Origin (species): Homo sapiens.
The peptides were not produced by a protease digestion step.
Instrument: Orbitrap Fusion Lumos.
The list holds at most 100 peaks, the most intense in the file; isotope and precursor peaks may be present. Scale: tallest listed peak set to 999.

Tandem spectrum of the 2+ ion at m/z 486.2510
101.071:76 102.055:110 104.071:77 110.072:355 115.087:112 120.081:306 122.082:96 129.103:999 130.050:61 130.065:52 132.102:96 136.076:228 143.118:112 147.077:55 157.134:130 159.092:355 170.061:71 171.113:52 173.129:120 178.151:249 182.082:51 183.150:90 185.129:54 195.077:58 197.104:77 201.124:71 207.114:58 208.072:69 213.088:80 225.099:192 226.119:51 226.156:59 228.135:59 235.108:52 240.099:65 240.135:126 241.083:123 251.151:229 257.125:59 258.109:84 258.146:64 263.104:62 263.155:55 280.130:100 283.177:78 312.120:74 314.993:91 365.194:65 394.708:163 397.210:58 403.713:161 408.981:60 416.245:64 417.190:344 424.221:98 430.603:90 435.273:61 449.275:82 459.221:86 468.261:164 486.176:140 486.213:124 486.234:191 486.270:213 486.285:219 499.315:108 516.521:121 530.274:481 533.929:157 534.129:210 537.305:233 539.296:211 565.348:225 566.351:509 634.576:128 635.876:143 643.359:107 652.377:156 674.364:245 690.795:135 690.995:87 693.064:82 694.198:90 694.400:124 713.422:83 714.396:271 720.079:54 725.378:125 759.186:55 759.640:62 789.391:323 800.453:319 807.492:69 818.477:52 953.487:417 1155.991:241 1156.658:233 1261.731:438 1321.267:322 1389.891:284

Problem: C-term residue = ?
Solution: Residue: phenylalanine (F).

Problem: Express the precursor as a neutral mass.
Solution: With 1.00728 as the proton mass, (m/z − 1.00728) × 2 = 970.487 Da.

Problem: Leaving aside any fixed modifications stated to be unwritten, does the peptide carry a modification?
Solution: Nope.

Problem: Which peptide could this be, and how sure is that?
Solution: QEAILHNF, probability 99%

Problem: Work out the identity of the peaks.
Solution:
- y2, 280.130
- y3, 417.190
- y4, 530.274
- y5, 643.359
- y6, 714.396
- b2, 258.109
- b7^2, 403.713
- y2-NH3, 263.104
- y4-NH3^2, 257.125
- b2-H2O, 240.099
- b2-NH3, 241.083
- b3-NH3, 312.120
- b4-H2O, 424.221
- b5-H2O, 537.305
- b6-H2O, 674.364
- b7-NH3, 789.391
- b7-H2O^2, 394.708
- a1, 101.071
- int(LHN), 365.194
- int(AILH), 435.273
- Imm-E, 102.055
- Imm-H, 110.072
- Imm-F, 120.081

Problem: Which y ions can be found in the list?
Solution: y2, y3, y4, y5 and y6.

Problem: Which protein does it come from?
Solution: Proliferation marker protein Ki-67 (MKI67, P46013), residues 56 to 63.

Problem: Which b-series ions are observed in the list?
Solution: b2 and b7.

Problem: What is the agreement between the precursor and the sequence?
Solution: The mass error is +0.2 ppm, as the calculated m/z is 486.2509.